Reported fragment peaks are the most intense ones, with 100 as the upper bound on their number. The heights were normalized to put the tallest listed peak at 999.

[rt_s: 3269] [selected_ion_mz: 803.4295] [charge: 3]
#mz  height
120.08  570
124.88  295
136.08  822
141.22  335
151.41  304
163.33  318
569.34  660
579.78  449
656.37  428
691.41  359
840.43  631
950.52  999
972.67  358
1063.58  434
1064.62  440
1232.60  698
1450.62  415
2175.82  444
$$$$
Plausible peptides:
1) LFGIASTMPEANIIFFSPPSIR	tentative
Precursor neutral mass: 2407.267 Da
Peak identities: 120.08 (imm. F), 569.34 (y5), 656.37 (y6), 950.52 (y8), 1063.58 (y9), 1232.60 (b12)

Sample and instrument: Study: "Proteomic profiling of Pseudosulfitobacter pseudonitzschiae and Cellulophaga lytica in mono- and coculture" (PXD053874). Organisms in this study: Cellulophaga lytica and Pseudosulfitobacter pseudonitzschiae. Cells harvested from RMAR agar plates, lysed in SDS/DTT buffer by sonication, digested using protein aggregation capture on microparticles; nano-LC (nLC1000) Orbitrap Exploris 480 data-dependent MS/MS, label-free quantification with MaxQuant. Conditions of this sample: material: cells from agar colonies; medium: RMAR agar (1.2% agar). Digestion enzyme: trypsin. Acquisition details: instrument Orbitrap Exploris 480, fragmentation HCD.